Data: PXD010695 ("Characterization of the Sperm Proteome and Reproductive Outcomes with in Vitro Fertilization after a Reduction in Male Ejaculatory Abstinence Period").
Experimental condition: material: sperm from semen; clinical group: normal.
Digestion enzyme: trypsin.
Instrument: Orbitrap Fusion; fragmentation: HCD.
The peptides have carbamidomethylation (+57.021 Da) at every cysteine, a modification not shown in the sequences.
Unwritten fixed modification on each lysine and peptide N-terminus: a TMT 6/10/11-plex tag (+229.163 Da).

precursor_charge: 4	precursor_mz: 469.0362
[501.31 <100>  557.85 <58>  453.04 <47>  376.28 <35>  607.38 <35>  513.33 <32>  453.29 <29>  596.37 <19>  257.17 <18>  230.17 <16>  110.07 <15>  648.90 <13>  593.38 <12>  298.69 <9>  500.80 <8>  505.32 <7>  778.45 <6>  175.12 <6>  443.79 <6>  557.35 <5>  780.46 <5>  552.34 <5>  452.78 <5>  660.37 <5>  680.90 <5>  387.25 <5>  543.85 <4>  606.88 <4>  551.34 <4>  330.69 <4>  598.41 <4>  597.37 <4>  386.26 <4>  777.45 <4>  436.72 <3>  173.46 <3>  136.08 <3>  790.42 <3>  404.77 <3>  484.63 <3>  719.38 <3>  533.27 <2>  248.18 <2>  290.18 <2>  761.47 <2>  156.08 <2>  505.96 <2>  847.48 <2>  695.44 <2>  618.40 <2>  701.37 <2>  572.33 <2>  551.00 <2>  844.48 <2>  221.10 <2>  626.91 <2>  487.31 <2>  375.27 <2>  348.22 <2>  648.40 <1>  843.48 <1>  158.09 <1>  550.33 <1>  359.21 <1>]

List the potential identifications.
EGKLDIVM(+15.99)HK
Reliability: high, 99%

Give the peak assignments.
110.07 (Imm-H) | 230.17 (whole tag) | 257.17 (y2(2+)) | 298.69 (y3-CH4SO(2+)) | 330.69 (y3(2+)) | 359.21 (b1) | 376.28 (y1) | 387.25 (b3(2+)) | 443.79 (b4(2+)) | 453.04 (precursor-CH4SO(4+)) | 453.29 (precursor-CH4SO(4+) M+1) | 501.31 (b5(2+)) | 513.33 (y2) | 557.85 (b6(2+)) | 596.37 (y3-CH4SO) | 607.38 (b7(2+)) | 660.37 (y3) | 680.90 (b8(2+)) | 695.44 (y4-CH4SO)